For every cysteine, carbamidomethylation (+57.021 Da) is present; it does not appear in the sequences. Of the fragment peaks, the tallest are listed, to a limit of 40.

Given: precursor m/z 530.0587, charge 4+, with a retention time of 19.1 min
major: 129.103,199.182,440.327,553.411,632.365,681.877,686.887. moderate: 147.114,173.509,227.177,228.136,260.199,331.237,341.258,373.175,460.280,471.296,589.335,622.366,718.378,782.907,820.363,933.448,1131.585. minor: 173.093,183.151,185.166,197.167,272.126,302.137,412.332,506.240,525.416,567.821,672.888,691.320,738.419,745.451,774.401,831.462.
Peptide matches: {"KIVVLPGDHVGQEITAEAIK": "99%"}
Calculated monoisotopic mass: 2116.1892 Da
Bonds covered: 10 of 19
Taxon: Saccharomyces cerevisiae
Precursor neutral mass: 2116.206 Da
Annotation: 129.103 = y1-H2O+ | 147.114 = y1+ | 173.093 = internal TA | 260.199 = y2+ | 272.126 = internal AEA | 302.137 = internal TAE | 331.237 = y3+ | 341.258 = b3+ | 373.175 = internal TAEA | 412.332 = a4+ | 440.327 = b4+ | 460.280 = y4+ | 506.240 = internal PGDHV | 525.416 = a5+ | 553.411 = b5+ | 622.366 = b12++ | 632.365 = y6+ | 686.887 = b13++ | 745.451 = y7+ | 774.401 = y15-NH3++ | 782.907 = y15++

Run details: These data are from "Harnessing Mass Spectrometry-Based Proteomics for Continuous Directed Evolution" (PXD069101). Taxon: Saccharomyces cerevisiae. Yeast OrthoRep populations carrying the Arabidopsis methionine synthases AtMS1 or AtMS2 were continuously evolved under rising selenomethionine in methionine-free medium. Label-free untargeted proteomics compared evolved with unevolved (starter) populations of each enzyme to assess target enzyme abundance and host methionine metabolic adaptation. Experimental condition: method: nano C18 LC, Orbitrap Fusion DDA, label-free. The digestion used trypsin. The experiment used HCD for fragmentation.